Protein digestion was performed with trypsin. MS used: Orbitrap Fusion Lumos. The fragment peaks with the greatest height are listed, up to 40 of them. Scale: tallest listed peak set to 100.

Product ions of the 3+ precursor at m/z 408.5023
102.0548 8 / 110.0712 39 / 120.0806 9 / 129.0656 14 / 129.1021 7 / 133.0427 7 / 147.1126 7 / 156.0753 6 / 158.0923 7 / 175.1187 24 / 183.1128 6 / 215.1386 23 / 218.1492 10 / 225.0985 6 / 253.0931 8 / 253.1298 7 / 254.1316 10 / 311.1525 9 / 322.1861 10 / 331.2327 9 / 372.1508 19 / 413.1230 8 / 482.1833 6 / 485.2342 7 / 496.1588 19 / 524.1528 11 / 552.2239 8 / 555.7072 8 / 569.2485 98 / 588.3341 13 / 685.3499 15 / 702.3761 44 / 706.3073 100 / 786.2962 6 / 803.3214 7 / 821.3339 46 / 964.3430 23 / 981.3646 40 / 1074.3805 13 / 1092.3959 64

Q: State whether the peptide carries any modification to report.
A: Yes, it bears carbamidomethylation on C3 and carbamidomethylation on C6.

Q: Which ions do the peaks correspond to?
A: imm. E 102.0548, imm. H 110.0712, imm. F 120.0806, imm. C(cam) 133.0427, y1-NH3 158.0923, y1 175.1187, a2 215.1386, int DH-CO 225.0985, int DH 253.0931, y2 322.1861, int C(+57.02)DH 413.1230, y7-H2O(2+) 482.1833, y4-NH3 552.2239, y8(2+) 555.7072, y4 569.2485, y5 706.3073, y6-H2O 803.3214, y6 821.3339, y7-NH3 964.3430, y7 981.3646, y8-H2O 1092.3959

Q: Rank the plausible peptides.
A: LEC(+57.02)DHC(+57.02)SFR
Match confidence: almost certain
Other contenders: -

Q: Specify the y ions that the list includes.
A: y1, y2, y4, y5, y6, y7 and y8.

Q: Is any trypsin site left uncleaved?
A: Count: 0.